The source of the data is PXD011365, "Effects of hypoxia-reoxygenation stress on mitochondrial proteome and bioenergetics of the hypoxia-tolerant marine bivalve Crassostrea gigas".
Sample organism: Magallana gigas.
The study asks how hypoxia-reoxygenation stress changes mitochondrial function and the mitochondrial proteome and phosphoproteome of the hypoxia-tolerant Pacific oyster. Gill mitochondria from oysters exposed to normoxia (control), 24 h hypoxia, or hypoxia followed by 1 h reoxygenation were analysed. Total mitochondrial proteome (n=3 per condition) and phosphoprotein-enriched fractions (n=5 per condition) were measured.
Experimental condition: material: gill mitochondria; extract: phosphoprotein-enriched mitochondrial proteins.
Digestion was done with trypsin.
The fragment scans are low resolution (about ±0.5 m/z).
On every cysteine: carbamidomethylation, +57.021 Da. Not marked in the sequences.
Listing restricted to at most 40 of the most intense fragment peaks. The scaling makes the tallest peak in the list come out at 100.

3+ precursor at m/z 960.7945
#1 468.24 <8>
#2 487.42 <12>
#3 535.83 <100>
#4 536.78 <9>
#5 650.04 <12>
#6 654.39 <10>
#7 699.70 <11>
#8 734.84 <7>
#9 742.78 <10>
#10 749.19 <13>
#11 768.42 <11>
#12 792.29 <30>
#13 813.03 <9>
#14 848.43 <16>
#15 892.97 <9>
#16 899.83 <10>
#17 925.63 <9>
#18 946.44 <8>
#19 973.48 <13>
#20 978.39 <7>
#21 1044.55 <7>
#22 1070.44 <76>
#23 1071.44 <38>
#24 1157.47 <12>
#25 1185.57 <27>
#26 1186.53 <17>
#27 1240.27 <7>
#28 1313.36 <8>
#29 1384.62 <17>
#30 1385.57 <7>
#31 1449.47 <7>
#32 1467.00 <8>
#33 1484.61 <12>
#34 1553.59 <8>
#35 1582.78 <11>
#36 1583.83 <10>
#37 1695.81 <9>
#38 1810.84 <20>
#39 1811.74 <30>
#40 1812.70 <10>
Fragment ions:
mz,ion
973.48,y(9)
487.42,y(9)++
1070.44,y(10)
535.83,y(10)++
1185.57,y(11)
650.04,y(12)++
699.70,y(13)++
749.19,y(14)++
468.24,b(5)
654.39,b(6)
768.42,b(7)
1384.62,b(12)
742.78,b(13)++
1582.78,b(14)
792.29,b(14)++
1695.81,b(15)
848.43,b(15)++
1810.84,b(16)
1071.44,y(10) 13C
1186.53,y(11) 13C
1385.57,b(12) 13C
1583.83,b(14) 13C
Putative peptide: GEAPLWNEEDGWVVLDPPSDTAVVER, 0.90
Chemical formula: C128H190N32O44 | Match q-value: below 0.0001 | Neutral mass: 2879.362 Da